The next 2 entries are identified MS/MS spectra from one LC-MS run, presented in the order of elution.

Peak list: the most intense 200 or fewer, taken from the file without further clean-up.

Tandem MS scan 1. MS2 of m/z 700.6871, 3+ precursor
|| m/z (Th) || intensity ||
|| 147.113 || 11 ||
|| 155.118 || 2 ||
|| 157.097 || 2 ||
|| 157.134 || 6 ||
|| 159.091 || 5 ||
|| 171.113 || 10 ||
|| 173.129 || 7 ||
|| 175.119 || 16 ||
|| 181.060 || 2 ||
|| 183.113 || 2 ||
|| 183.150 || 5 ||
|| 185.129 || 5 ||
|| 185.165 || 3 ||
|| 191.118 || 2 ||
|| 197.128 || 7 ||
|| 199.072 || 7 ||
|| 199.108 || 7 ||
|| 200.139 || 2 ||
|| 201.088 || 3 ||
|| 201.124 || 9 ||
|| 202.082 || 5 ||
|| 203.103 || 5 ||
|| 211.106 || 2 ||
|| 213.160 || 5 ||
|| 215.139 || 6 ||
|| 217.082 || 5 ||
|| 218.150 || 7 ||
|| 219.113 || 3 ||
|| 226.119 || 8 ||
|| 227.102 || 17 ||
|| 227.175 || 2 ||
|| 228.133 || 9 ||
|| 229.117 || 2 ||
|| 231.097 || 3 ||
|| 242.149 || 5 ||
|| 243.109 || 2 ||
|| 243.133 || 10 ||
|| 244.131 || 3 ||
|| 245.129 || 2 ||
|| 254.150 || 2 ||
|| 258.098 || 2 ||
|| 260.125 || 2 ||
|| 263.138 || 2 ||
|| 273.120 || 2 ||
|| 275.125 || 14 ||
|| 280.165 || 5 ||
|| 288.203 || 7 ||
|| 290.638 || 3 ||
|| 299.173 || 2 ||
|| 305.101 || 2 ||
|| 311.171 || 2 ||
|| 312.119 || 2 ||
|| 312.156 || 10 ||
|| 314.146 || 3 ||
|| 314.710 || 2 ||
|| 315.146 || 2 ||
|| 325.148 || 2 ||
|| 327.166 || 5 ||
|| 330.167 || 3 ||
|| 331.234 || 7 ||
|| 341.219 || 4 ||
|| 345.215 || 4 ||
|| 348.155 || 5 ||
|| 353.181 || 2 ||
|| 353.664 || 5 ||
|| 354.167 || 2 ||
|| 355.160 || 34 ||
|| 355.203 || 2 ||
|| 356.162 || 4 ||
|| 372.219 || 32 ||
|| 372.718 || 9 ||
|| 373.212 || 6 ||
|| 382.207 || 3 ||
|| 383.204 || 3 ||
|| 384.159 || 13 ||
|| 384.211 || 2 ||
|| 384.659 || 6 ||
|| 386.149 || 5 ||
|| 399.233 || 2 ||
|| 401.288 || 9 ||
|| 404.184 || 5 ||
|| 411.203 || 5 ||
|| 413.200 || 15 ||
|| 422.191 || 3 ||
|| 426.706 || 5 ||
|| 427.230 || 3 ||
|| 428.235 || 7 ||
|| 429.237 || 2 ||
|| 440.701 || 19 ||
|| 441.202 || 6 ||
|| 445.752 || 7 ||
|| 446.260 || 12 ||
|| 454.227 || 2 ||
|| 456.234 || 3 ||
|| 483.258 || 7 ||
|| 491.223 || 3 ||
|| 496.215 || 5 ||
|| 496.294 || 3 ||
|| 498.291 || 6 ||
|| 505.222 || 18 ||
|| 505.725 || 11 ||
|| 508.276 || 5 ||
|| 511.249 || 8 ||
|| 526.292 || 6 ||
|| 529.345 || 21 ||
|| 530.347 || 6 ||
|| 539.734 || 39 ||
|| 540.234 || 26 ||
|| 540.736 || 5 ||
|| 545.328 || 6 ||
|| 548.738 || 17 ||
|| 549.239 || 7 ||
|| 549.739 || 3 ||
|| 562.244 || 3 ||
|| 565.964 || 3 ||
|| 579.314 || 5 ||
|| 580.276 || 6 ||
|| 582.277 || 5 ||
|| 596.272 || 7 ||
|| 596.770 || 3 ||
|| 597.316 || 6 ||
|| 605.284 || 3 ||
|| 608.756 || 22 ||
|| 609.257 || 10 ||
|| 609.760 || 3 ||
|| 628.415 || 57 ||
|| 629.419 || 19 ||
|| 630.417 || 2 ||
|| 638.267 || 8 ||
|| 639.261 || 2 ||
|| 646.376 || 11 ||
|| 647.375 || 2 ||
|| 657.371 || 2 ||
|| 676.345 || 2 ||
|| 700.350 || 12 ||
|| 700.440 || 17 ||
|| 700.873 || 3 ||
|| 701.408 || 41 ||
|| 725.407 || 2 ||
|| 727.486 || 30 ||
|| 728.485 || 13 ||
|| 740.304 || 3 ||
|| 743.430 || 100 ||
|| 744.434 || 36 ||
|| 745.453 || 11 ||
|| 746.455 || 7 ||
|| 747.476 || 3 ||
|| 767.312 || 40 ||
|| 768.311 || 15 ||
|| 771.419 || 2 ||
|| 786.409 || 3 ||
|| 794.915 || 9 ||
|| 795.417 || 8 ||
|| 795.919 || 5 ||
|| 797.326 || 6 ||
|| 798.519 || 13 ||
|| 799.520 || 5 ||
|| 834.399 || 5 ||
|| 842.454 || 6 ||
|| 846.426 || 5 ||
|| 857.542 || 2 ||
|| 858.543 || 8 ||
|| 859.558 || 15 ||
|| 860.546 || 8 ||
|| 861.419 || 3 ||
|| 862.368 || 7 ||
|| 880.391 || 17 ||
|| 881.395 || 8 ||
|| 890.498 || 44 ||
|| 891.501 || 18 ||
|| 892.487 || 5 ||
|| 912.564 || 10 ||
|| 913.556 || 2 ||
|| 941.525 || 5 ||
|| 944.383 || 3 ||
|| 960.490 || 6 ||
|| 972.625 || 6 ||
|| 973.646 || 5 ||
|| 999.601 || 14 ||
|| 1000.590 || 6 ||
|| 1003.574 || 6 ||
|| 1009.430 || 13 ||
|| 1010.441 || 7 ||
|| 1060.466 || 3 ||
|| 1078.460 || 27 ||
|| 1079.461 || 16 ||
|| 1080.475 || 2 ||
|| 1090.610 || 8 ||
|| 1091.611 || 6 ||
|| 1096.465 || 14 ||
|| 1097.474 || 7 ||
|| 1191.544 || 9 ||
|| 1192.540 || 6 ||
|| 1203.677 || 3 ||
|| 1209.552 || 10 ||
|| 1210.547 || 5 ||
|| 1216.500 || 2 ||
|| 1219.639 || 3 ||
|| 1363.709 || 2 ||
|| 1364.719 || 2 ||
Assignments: y1 = 147.11; int. LA-CO = 157.13; int. PT-CO = 171.11; int. LA = 185.13; int. SE-H2O = 199.07; int. PT = 199.11; y2-H2O = 200.14; y2-NH3 = 201.12; int. EL-CO = 215.14; int. SE = 217.08; y2 = 218.15; int. DL = 229.12; int. EL = 243.13; int. FP = 245.13; b2 = 275.13; int. LES-H2O = 312.16; int. LES = 330.17; y3 = 331.23; y7²⁺ = 372.22; y7²⁺ 13C = 372.72; b6²⁺ = 384.16; b6²⁺ 13C = 384.66; b3-H2O = 404.18; int. PTVD = 413.20; b3 = 422.19; int. TVDL = 429.24; b7²⁺ = 440.70; b7²⁺ 13C = 441.20; y8²⁺ = 445.75; y4 = 446.26; b8-H2O²⁺ = 496.22; b8²⁺ = 505.22; b8²⁺ 13C = 505.73; b9-H2O²⁺ = 539.73; b9-H2O²⁺ 13C = 540.23; b9-H2O²⁺ 13C2 = 540.74; y5 = 545.33; b9²⁺ = 548.74; b9²⁺ 13C = 549.24; b9²⁺ 13C2 = 549.74; b10-H2O²⁺ = 596.27; b10-H2O²⁺ 13C = 596.77; b10²⁺ = 605.28; b5 = 638.27; y6 = 646.38; y6 13C = 647.38; precursor³⁺ = 700.35; y7 = 743.43; y7 13C = 744.43; b6 = 767.31; b6 13C = 768.31; b7 = 880.39; b7 13C = 881.40; y8 = 890.50; y8 13C = 891.50; y9 = 1003.57; b8 = 1009.43; b8 13C = 1010.44; b9-H2O = 1078.46; b9-H2O 13C = 1079.46; y10 = 1090.61; y10 13C = 1091.61; b9 = 1096.47; b9 13C = 1097.47; b10-H2O = 1191.54; b10-H2O 13C = 1192.54; b10 = 1209.55; b10 13C = 1210.55
Potential peptides:
  HHFSEELESLFPTVDLAK as its M+1 isotope (very strong, 99%)
Share of listed intensity explained: 51%
Protein's organism: Psylliodes chrysocephalus
Order not shown by the fragments: S4-E5

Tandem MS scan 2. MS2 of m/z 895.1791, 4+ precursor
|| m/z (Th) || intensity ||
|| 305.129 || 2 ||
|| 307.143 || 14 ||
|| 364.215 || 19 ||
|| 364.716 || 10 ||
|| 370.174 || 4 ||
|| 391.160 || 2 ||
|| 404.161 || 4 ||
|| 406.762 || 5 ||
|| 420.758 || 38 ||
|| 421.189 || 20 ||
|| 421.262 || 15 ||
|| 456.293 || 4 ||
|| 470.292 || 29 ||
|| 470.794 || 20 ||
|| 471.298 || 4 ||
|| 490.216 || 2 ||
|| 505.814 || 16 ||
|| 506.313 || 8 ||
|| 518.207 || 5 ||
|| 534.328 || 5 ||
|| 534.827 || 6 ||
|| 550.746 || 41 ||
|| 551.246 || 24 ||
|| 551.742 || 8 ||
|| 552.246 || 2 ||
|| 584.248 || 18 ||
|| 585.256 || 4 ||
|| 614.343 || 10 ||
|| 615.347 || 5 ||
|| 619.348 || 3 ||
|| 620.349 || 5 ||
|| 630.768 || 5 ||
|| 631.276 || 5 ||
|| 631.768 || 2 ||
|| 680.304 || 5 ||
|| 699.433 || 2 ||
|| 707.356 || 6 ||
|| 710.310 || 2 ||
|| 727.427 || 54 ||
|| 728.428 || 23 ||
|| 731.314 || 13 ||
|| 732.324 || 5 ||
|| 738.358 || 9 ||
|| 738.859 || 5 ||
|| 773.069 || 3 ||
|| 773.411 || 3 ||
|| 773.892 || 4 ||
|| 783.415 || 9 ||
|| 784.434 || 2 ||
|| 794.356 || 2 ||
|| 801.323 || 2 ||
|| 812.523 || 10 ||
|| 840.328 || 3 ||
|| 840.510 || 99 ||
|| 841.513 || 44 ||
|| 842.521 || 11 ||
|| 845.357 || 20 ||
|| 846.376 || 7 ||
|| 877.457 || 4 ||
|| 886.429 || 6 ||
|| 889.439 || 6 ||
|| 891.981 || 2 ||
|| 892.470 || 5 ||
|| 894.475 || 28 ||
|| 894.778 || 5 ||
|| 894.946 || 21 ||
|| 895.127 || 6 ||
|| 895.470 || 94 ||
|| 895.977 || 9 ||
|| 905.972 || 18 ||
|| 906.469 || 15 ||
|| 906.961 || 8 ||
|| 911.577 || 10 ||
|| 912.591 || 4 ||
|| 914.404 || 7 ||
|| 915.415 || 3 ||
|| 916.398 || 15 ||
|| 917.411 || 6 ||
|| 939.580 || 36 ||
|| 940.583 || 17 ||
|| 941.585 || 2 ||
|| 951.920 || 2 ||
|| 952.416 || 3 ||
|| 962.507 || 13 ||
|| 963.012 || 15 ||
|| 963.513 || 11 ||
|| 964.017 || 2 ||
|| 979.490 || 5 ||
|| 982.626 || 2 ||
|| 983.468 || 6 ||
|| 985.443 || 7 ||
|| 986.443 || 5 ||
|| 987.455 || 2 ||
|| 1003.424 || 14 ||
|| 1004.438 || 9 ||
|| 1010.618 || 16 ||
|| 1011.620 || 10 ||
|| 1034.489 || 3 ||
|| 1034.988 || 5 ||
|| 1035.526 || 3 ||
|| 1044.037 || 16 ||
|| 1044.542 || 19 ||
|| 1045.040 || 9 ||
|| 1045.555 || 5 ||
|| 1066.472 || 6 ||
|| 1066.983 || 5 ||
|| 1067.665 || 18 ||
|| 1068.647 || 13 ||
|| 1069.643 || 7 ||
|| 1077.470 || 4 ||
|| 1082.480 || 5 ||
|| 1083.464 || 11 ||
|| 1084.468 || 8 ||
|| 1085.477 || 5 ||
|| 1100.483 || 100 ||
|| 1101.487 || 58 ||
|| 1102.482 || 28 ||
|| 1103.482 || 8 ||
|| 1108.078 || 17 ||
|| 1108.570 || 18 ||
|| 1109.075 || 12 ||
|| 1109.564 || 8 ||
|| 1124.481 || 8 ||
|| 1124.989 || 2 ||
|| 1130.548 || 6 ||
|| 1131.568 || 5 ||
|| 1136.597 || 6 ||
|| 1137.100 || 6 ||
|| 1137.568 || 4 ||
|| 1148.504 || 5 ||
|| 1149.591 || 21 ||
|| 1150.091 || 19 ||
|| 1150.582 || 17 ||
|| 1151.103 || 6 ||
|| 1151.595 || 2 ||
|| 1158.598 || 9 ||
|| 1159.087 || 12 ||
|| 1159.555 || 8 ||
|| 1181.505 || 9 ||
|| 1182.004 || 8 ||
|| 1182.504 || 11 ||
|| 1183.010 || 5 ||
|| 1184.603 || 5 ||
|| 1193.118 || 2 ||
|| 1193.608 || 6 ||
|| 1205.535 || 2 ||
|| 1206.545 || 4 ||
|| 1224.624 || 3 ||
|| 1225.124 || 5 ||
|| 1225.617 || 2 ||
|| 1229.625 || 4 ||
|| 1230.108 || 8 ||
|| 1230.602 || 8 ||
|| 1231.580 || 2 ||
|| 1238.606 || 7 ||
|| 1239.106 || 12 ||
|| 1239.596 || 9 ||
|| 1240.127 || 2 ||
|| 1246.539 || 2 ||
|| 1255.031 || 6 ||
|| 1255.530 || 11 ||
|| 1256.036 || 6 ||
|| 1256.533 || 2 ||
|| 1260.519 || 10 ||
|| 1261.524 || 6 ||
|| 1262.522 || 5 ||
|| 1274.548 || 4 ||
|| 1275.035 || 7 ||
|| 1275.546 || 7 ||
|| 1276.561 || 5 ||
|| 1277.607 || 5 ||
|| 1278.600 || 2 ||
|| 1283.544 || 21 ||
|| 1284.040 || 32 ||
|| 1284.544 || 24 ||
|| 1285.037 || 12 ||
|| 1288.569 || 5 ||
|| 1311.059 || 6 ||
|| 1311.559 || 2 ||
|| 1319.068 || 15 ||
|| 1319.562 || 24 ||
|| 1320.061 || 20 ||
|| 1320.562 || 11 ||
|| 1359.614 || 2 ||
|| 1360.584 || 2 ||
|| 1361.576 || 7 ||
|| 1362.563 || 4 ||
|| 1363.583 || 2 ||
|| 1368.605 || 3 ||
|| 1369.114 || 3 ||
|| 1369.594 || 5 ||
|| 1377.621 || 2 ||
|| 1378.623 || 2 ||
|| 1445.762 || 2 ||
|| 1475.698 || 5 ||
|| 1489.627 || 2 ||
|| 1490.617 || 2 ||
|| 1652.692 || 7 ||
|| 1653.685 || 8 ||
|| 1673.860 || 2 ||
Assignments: y2 = 307.14; b7²⁺ = 364.22; b7²⁺ 13C = 364.72; int. PSAN = 370.17; int. AGFD = 391.16; y3-NH3 = 404.16; b8²⁺ = 420.76; y3 = 421.19; b8²⁺ 13C = 421.26; b9²⁺ = 470.29; b9²⁺ 13C = 470.79; b9²⁺ 13C2 = 471.30; b10²⁺ = 505.81; b10²⁺ 13C = 506.31; b11²⁺ = 534.33; b11²⁺ 13C = 534.83; y9²⁺ = 550.75; y9²⁺ 13C = 551.25; y9²⁺ 13C2 = 551.74; y9²⁺ 13C3 = 552.25; y4 = 584.25; y4 13C = 585.26; b6 = 614.34; b6 13C = 615.35; y10²⁺ = 630.77; int. PSANFY = 680.30; a7 = 699.43; b7 = 727.43; b7 13C = 728.43; y5 = 731.31; y5 13C = 732.32; b8 = 840.51; b8 13C = 841.51; b8 13C2 = 842.52; y6 = 845.36; b18²⁺ = 905.97; b18²⁺ 13C = 906.47; y7 = 916.40; b9 = 939.58; b9 13C = 940.58; b9 13C2 = 941.59; y15²⁺ = 951.92; y15²⁺ 13C = 952.42; b19²⁺ = 962.51; b19²⁺ 13C = 963.01; b19²⁺ 13C2 = 963.51; b19²⁺ 13C3 = 964.02; a10 = 982.63; y8 = 1003.42; b10 = 1010.62; b10 13C = 1011.62; b20-NH3²⁺ = 1035.53; b20²⁺ = 1044.04; b20²⁺ 13C = 1044.54; b20²⁺ 13C2 = 1045.04; y18²⁺ = 1066.47; y18²⁺ 13C = 1066.98; y9-H2O = 1082.48; y9-NH3 = 1083.46; y9-NH3 13C = 1084.47; y9-NH3 13C2 = 1085.48; y9 = 1100.48; y9 13C = 1101.49; y9 13C2 = 1102.48; y9 13C3 = 1103.48; b21²⁺ = 1108.08; b21²⁺ 13C = 1108.57; b21²⁺ 13C2 = 1109.08; b22-H2O²⁺ = 1149.59; b22-H2O²⁺ 13C = 1150.09; b22²⁺ = 1158.60; y20²⁺ = 1181.51; y20²⁺ 13C = 1182.00; y20²⁺ 13C2 = 1182.50; y20²⁺ 13C3 = 1183.01; b23-H2O²⁺ = 1229.63; b23-NH3²⁺ = 1230.11; b23-NH3²⁺ 13C = 1230.60; b23²⁺ = 1238.61; b23²⁺ 13C = 1239.11; y21-NH3²⁺ = 1246.54; y21²⁺ = 1255.03; y21²⁺ 13C = 1255.53; y21²⁺ 13C2 = 1256.04; y21²⁺ 13C3 = 1256.53; y10 = 1260.52; y10 13C = 1261.52; y10 13C2 = 1262.52; y22-H2O²⁺ = 1274.55; y22²⁺ = 1283.54; y22²⁺ 13C = 1284.04; y22²⁺ 13C2 = 1284.54; y22²⁺ 13C3 = 1285.04; y23²⁺ = 1319.07; y23²⁺ 13C = 1319.56; y23²⁺ 13C2 = 1320.06; y23²⁺ 13C3 = 1320.56; y24-H2O²⁺ = 1359.61; y11 = 1361.58; y24²⁺ = 1368.61; y24²⁺ 13C = 1369.11; y12 = 1489.63; y13 = 1652.69; y13 13C = 1653.69; b17 = 1673.86
Potential peptides:
  RPFGVGLLVAGFDDTGAHIYQTC[Carbamidomethyl]PSANFYNC[Carbamidomethyl]K as its M+2 isotope (very strong, 99%)
Share of listed intensity explained: 71%
Protein's organism: Psylliodes chrysocephalus
Order not shown by the fragments: R1-G6, T15-A17, C31-K32

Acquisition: The material is from Psylliodes chrysocephalus. Cleaved with trypsin. Recorded with HCD fragmentation (instrument: Q Exactive).